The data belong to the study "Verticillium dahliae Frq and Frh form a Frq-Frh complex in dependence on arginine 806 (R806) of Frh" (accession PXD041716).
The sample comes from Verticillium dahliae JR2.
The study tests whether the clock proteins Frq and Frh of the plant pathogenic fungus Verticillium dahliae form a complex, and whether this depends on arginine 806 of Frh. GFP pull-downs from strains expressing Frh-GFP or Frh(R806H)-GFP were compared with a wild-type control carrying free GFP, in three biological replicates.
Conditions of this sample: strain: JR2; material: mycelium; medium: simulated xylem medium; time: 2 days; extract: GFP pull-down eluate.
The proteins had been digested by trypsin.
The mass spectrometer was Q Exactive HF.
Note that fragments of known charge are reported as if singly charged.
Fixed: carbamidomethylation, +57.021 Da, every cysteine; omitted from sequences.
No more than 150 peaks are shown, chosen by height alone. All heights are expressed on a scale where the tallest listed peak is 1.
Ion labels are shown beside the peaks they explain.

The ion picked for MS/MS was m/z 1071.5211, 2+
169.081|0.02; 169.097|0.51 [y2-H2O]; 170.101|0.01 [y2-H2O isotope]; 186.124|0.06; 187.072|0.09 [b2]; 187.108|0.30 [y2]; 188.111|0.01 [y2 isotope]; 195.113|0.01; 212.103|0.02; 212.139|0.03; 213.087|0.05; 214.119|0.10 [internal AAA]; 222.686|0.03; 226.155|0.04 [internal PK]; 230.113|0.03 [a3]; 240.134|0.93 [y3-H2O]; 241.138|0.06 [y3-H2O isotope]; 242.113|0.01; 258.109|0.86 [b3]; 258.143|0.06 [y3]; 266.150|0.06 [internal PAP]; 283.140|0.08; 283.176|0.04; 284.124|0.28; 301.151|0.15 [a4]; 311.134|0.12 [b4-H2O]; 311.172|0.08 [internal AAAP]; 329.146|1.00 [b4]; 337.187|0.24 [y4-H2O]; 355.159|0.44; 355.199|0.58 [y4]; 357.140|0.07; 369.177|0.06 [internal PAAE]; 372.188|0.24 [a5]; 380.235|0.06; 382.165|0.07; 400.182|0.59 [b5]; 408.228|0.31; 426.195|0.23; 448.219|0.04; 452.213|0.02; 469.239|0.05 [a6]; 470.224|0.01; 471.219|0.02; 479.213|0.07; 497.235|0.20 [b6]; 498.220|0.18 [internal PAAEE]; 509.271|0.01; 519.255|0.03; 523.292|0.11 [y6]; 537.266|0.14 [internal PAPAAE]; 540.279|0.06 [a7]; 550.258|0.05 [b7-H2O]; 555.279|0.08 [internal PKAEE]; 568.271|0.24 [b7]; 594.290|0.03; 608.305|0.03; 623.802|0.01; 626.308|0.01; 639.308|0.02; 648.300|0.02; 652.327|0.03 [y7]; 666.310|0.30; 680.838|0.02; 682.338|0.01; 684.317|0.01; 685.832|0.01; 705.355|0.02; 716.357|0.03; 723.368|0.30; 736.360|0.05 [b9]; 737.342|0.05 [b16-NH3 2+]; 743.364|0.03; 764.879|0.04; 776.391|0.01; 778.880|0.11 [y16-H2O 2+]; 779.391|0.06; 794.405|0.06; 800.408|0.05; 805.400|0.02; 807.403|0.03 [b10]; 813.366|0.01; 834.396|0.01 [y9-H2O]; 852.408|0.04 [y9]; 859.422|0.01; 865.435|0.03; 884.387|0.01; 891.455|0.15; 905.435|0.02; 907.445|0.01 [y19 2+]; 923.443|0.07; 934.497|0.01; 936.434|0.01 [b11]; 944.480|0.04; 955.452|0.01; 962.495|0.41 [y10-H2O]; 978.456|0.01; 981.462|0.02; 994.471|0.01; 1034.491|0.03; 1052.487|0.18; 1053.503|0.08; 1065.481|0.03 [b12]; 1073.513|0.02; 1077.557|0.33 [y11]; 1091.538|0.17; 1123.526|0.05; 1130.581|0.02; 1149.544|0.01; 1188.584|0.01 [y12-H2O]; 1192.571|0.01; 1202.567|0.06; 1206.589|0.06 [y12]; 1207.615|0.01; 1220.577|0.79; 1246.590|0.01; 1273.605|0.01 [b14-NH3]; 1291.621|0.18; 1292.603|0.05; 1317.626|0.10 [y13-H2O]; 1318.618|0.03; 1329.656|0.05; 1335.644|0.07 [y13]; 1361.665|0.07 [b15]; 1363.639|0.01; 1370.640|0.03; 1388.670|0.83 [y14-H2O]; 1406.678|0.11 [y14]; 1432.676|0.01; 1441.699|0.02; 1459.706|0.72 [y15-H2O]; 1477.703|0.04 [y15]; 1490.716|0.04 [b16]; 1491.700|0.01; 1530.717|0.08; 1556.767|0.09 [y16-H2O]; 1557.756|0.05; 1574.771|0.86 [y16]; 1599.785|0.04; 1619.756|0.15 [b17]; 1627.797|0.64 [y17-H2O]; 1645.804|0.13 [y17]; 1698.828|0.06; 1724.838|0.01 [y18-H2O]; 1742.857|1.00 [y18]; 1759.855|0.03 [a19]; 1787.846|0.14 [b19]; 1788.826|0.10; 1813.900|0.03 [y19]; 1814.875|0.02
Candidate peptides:
- ADAAAPAPAAEEPKAEEPAPAAP [high]
Modified residues: none | Monoisotopic mass: 2141.0277 Da | Explained intensity: 70% | Protein match: 14-3-3 domain-containing protein (BJF96_g7438, A0A2J8BWQ1) | Protein's organism: Verticillium dahliae | Observed mass: 2141.028 Da